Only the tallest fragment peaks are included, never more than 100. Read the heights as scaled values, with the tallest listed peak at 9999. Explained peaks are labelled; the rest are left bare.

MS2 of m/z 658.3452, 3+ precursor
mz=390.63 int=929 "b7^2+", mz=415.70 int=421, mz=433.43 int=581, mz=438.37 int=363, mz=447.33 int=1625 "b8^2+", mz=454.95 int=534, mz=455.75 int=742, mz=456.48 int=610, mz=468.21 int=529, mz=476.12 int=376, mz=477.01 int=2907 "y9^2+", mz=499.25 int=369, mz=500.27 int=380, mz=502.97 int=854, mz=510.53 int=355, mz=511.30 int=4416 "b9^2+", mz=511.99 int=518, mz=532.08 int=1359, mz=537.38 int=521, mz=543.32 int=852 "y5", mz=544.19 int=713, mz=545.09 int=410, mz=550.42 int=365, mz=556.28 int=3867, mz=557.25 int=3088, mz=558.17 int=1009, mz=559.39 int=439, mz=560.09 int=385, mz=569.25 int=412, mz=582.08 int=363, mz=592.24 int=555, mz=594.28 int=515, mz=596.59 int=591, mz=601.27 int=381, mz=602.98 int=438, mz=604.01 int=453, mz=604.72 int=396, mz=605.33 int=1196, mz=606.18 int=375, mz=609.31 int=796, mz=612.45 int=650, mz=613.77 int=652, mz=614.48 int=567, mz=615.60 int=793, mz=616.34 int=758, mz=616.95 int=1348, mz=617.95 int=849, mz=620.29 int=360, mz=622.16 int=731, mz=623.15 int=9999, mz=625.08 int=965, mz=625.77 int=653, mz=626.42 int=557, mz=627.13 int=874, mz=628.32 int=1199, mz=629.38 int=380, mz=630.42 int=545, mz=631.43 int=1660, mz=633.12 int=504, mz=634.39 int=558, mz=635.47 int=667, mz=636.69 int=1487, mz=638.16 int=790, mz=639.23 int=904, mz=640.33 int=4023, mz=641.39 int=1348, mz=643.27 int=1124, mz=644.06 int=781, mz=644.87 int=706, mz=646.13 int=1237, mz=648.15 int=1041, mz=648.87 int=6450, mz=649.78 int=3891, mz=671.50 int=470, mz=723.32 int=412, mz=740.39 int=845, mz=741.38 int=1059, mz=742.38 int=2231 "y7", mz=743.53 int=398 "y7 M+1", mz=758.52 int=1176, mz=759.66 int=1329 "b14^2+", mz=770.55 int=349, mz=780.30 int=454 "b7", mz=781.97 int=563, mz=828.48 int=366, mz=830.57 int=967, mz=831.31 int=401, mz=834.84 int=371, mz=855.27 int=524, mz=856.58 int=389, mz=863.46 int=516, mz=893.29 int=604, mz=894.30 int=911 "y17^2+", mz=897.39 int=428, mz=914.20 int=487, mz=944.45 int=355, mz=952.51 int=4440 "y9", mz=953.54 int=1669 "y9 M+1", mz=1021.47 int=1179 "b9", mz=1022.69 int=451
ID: K(+58.01)GQHAAEIQPLAQSHATK
Est. probability: 60%
Precursor neutral mass: 1972.014 Da

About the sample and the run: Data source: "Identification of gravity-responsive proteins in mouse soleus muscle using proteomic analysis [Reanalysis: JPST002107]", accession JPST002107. This sample is of Mus musculus origin. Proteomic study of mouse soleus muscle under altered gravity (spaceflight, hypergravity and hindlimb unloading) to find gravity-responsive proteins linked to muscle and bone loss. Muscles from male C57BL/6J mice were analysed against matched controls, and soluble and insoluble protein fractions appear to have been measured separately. Sample details: strain: C57BL/6J; material: soleus muscle; treatment: hypergravity. The proteins were cleaved with trypsin. Mass spectrometer used: LTQ Orbitrap Elite. Fragment m/z values are accurate only to about 0.5.